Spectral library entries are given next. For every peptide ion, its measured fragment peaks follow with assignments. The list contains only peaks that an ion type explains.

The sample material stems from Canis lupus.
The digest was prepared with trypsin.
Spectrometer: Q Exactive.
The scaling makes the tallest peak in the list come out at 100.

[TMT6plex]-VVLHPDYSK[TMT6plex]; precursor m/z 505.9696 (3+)
mz:110.071 int:100 (Imm-H)
mz:136.076 int:8 (Imm-Y)
mz:185.092 int:17 (internal PD-CO)
mz:213.087 int:32 (internal PD)
mz:230.170 int:29 (intact tag)
mz:235.119 int:2 (internal HP)
mz:251.103 int:2 (internal YS)
mz:301.244 int:9 (a_1)
mz:329.239 int:25 (b_1)
mz:339.729 int:6 (b_4++)
mz:376.151 int:3 (internal PDY)
mz:376.276 int:17 (y_1)
mz:400.312 int:5 (a_2)
mz:410.724 int:1 (y_5-H2O++)
mz:419.729 int:13 (y_5++)
mz:428.307 int:52 (b_2)
mz:445.768 int:8 (b_6++)
mz:463.307 int:28 (y_2)
mz:513.396 int:6 (a_3)
mz:541.391 int:65 (b_3)
mz:608.356 int:2 (y_3-H2O)
mz:626.371 int:36 (y_3)
mz:650.454 int:11 (a_4)
mz:678.449 int:14 (b_4)
mz:723.390 int:2 (y_4-H2O)
mz:741.397 int:29 (y_4)
mz:838.450 int:17 (y_5)
ID confidence: confident, 99%